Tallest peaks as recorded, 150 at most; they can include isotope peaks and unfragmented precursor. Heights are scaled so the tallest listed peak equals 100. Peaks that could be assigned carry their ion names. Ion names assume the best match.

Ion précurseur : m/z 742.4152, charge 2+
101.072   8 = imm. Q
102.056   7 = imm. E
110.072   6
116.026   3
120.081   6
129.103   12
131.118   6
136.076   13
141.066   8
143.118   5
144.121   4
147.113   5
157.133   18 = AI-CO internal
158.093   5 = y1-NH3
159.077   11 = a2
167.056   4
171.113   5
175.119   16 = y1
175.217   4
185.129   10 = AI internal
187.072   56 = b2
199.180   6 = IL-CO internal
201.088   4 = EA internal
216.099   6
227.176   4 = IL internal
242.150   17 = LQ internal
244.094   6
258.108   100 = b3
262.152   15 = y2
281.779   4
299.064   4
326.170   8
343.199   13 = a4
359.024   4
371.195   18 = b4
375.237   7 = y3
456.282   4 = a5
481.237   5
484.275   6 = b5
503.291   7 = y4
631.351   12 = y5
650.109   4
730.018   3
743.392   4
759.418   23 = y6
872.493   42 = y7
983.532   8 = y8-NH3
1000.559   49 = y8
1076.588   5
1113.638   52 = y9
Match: GEAILQLQQQLSR, very strong
PTMs: none; Calculated mass: 1482.8154 Da; Bond coverage: 11 of 12; Protein match: O-linked N-acetylglucosamine transferase OGT (H16_A0376, Q0KEP5); Location: 213-225; Taxon: Cupriavidus necator; Residues whose order the peaks leave open: G1-E2

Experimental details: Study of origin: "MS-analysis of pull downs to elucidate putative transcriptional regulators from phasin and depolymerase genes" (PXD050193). organism=Cupriavidus necator H16. Promoter pull-down assays with crude protein extracts of a Ralstonia eutropha (Cupriavidus necator) H16-derived PHA copolymer-producing strain were used to find putative transcriptional regulators of the phasin gene phaP1 and the depolymerase genes phaZ3 and phaZ5. Extracts came from the growth phase (24 h, basal PHA) and the PHA-accumulation phase (72 h) on canola oil. Recorded for this sample: strain: Re2058/pCB113 (derived from H16); material: promoter pull-down eluate from crude protein extract; medium: mineral salts medium with canola oil and urea; treatment: promoter DNA pull-down. Enzyme: trypsin. What were the spectra measured on? Q Exactive HF. Processing: isotope clusters collapsed and converted to charge 1; other peaks left as measured.